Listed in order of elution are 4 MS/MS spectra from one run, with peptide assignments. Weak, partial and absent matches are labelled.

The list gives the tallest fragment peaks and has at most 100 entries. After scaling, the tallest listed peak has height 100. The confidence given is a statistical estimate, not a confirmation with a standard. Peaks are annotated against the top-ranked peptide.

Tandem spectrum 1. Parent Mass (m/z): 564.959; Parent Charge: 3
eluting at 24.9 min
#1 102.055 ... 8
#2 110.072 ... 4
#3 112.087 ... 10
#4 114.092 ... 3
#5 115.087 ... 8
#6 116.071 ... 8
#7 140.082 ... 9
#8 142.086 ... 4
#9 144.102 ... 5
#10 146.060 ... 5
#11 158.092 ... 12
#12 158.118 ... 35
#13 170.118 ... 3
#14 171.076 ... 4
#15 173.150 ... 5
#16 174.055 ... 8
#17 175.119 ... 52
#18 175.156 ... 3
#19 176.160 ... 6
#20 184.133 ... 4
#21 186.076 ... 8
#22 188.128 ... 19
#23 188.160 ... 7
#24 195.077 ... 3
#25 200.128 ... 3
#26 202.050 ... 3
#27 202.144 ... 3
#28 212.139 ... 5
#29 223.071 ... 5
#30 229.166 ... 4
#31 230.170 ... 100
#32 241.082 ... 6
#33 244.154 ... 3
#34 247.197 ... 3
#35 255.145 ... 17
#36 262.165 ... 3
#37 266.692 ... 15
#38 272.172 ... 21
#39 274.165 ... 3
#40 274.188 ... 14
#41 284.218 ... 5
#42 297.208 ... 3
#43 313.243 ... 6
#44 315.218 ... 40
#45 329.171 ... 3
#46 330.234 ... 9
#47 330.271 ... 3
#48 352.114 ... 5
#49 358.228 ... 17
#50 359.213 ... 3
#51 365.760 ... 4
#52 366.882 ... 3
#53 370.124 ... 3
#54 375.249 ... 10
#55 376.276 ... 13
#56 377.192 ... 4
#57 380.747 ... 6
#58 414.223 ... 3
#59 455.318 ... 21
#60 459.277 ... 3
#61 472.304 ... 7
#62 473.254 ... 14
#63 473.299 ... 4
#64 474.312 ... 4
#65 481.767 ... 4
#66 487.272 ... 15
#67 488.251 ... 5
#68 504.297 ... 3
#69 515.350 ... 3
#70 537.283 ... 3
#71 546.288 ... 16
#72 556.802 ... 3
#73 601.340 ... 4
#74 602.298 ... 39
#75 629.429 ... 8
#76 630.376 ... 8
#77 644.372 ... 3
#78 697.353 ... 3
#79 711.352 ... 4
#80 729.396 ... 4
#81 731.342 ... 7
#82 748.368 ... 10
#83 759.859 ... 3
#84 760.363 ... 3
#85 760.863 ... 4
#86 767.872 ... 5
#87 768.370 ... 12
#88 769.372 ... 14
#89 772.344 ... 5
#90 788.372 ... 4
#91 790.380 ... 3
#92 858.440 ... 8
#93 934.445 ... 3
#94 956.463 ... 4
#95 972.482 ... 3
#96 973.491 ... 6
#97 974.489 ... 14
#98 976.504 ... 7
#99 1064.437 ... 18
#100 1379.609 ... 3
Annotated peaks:
175.119,y1 +R
272.172,y2 +P
629.429,y3 +K[TMT6plex]
315.218,y3^2
481.767,y5^2 +W[Dioxidation]D
546.288,y6^2 +E
358.228,b1 +[TMT6plex]-Q
487.272,b2 +E
602.298,b3 +D
731.342,b4 +E
1064.437,b6 +W[Dioxidation]D
711.352,b7^2 +K[TMT6plex]
158.092,y1-NH3
255.145,y2-NH3
473.254,y5-NH3^2
537.283,y6-H2O^2
330.234,a1
459.277,a2
102.055,E immonium
112.087,R-NH3 immonium
230.170,whole tag
Hits:
  [TMT6plex]-QEDEW[Dioxidation]DK[TMT6plex]PR: 90%
Backbone bonds with an ion: 7 of 8

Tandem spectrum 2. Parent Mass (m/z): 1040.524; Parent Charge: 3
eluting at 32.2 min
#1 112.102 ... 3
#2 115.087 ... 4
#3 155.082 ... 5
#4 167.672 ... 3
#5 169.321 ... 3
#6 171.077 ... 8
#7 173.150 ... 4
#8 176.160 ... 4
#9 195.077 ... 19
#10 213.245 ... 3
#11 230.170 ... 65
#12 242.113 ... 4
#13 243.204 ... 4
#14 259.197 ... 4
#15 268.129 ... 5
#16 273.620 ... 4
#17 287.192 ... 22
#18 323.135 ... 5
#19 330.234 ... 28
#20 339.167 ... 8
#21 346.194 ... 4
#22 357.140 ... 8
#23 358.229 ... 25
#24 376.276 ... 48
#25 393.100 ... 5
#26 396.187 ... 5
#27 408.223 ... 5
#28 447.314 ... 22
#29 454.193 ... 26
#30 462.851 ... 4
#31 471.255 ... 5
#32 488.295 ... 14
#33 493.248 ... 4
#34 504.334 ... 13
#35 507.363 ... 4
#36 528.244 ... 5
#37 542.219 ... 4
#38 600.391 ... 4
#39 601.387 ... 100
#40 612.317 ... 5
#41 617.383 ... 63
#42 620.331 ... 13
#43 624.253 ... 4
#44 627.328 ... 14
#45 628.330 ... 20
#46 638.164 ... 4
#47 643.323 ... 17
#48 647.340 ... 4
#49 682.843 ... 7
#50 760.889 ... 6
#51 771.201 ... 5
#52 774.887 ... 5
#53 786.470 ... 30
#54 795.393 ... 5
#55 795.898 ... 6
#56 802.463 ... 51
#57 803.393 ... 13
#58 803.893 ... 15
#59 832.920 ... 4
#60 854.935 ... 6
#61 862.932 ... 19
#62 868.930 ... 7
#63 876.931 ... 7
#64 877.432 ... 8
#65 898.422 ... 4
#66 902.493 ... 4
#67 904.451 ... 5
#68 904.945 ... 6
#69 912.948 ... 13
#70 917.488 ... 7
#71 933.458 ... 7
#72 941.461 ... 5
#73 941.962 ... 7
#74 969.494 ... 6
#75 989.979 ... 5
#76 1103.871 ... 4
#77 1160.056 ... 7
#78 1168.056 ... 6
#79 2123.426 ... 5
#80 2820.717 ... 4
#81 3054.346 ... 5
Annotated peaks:
376.276,y1 +K[TMT6plex]
447.314,y2 +A
504.334,y3 +G
617.383,y4 +P[Oxidation]
802.463,y6 +GQ
917.488,y7 +D
628.330,y11^2
287.192,b1 +[TMT6plex]-G
358.229,b2 +A
627.328,b5 +PGD
969.494,b8 +RGE
682.843,b13^2
795.393,b16^2 +PAG
868.930,b17^2 +F
904.451,b18^2 +A
1160.056,y24-H2O^2
259.197,a1
330.234,a2
242.113,int P[Oxidation]GA
268.129,int GPP[Oxidation]
339.167,int AGPP[Oxidation]
357.140,int P[Oxidation]GAD
396.187,int P[Oxidation]GPAG
454.193,int PP[Oxidation]GAD
542.219,int P[Oxidation]GADGQ
230.170,whole tag
795.898,b16^2 M+1
904.945,b18^2 M+1
Hits:
  [TMT6plex]-GAPGDRGEAGPP[Oxidation]GPAGFAGPP[Oxidation]GADGQP[Oxidation]GAK[TMT6plex]: 35%
  [TMT6plex]-GAP[Oxidation]GDRGEAGPPGPAGFAGPP[Oxidation]GADGQP[Oxidation]GAK[TMT6plex]: 25%
  something unlisted: 40%
The doubt is over which residue is modified.

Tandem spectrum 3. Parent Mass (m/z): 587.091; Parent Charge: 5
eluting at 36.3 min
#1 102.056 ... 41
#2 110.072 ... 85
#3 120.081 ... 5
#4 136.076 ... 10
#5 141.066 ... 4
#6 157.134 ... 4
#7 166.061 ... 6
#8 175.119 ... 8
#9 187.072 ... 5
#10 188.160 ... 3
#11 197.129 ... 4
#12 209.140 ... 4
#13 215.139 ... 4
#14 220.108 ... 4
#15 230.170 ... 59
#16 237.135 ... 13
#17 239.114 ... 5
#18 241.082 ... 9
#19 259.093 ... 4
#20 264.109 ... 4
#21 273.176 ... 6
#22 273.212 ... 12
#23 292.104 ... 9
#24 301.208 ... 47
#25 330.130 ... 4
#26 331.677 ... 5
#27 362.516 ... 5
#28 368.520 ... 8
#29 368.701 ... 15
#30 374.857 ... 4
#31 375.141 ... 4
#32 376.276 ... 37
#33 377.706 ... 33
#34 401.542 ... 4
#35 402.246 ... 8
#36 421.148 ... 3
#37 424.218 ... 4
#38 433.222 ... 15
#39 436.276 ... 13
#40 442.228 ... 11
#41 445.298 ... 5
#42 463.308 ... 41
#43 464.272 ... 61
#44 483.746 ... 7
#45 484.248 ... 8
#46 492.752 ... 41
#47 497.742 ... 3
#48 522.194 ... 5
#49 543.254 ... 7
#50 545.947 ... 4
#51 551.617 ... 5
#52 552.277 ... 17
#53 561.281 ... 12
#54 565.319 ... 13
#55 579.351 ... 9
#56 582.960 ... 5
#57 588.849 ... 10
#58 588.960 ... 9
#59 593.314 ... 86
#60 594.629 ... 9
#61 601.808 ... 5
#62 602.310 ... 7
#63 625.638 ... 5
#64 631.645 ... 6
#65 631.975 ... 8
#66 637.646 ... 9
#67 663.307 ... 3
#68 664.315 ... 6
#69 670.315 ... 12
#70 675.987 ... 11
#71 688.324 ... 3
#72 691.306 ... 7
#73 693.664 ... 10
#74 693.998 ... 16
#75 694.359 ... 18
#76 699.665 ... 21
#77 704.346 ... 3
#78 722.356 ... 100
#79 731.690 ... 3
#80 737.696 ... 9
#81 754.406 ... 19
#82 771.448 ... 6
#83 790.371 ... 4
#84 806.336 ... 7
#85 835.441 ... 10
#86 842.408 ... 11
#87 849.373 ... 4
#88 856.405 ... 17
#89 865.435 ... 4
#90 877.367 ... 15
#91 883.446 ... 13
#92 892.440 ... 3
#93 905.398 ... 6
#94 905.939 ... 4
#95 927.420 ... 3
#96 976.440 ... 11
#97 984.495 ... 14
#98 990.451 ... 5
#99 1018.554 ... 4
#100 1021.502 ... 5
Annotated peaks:
376.276,y1 +K[TMT6plex]
463.308,y2 +S
754.406,y5 +GD[Dehydrated]H
377.706,y5^2
883.446,y6 +E
442.228,y6^2
984.495,y7 +T
492.752,y7^2
561.281,y8^2 +H
551.617,y12^3
594.629,y13^3 +E
637.646,y14^3 +E
675.987,y15^3 +D
699.665,y16^3 +A
301.208,b1 +[TMT6plex]-A
464.272,b2 +Y
593.314,b3 +E
722.356,b4 +E
835.441,b5 +I
1021.502,b7 +AD
856.405,b12^2
905.939,b13^2 +V
445.298,y2-H2O
368.701,y5-H2O^2
865.435,y6-H2O
433.222,y6-H2O^2
483.746,y7-H2O^2
552.277,y8-H2O^2
601.808,y9-H2O^2
704.346,b4-H2O
273.212,a1
436.276,a2
565.319,a3
694.359,a4
187.072,int AD
209.140,int VH-CO
237.135,int VH
239.114,int HT
241.082,int EE-H2O
259.093,int EE
292.104,int GD[Dehydrated]H
421.148,int EGD[Dehydrated]H
102.056,E immonium
110.072,H immonium
120.081,F immonium
136.076,Y immonium
230.170,whole tag
484.248,y7-H2O^2 M+1
602.310,y9-H2O^2 M+1
Hits:
  [TMT6plex]-AYEEIADEERFEVHTEGD[Dehydrated]HSK[TMT6plex]: 85%
  something unlisted: 15%
Backbone bonds with an ion: 16 of 20

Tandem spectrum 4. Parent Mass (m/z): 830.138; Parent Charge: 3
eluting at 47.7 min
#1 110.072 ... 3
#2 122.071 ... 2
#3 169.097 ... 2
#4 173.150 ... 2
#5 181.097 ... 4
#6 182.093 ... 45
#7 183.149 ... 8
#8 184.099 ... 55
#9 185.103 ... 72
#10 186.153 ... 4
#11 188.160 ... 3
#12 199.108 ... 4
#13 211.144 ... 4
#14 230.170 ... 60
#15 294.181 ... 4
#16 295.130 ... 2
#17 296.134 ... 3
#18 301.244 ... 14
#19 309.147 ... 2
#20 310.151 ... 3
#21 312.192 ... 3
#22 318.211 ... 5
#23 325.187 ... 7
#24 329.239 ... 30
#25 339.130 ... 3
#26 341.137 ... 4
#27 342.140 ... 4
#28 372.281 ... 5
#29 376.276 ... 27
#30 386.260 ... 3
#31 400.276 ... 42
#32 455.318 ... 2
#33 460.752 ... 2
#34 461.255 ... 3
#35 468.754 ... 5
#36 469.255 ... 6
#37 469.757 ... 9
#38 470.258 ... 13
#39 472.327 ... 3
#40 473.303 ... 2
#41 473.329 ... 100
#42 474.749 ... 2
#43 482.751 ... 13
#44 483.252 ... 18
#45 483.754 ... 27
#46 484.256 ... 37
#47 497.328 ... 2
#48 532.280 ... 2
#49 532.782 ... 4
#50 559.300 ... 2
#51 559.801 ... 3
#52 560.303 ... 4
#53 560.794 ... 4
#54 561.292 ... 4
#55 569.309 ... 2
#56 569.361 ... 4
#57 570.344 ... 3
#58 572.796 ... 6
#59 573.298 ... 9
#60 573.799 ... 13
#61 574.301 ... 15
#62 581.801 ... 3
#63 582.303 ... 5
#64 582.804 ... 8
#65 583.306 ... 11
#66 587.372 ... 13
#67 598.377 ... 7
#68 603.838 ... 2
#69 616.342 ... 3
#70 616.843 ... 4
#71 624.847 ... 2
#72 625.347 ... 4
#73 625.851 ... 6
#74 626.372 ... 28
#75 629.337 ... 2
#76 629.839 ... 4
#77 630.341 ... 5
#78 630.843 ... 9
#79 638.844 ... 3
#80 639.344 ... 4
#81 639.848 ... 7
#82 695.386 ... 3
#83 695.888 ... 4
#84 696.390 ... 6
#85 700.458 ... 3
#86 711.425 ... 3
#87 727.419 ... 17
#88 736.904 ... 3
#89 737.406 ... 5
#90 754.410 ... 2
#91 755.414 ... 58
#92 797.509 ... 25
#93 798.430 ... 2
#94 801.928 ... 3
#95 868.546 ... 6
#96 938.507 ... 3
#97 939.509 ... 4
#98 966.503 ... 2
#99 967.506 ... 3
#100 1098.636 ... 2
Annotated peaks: none made
Hits: unidentified

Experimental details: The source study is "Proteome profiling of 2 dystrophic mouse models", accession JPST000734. The sample originates from Mus musculus. Sample conditions: strain: C57BL/6 background; material: tibialis anterior muscle; health: mixed: healthy and Duchenne muscular dystrophy models; time: 16 weeks of age; multiplexed genotypes: wild type, mdx, mdx52 (3 mice each); fraction: IEF fraction 38. The protease here was trypsin. Instrument: Q Exactive, HCD.